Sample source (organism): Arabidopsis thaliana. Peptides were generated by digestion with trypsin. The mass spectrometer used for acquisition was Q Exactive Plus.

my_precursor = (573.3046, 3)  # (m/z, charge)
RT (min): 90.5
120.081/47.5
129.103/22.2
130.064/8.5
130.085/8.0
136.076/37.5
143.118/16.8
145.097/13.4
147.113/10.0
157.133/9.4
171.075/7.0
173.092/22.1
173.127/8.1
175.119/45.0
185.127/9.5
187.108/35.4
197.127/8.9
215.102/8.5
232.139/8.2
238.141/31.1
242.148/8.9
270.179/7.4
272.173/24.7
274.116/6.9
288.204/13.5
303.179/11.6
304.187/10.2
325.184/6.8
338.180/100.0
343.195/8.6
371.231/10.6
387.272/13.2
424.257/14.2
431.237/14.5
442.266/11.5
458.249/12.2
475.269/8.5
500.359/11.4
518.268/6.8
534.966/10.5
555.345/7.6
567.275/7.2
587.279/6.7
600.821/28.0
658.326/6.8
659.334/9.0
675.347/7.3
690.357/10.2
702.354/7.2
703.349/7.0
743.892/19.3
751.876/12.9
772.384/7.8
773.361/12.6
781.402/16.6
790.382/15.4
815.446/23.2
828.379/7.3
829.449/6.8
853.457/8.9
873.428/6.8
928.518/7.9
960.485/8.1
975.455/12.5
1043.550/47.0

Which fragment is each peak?
175.119: y1 +R
475.269: y4 +SGR
238.141: y4++
675.347: y6 +AE
338.180: y6++
790.382: y7 +D
600.821: y11++
215.102: b2 +DV
518.268: b4 +FR
702.354: b6 +PS
815.446: b7 +L
928.518: b8 +L
1043.550: b9 +D
772.384: b14++
458.249: y4-NH3
587.279: y5-NH3
658.326: y6-NH3
773.361: y7-NH3
743.892: y13-NH3++
187.108: a2
120.081: imm(F)

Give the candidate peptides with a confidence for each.
DVFRPSLLDAESGRR - firm

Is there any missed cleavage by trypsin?
Total missed: 1 (after R14).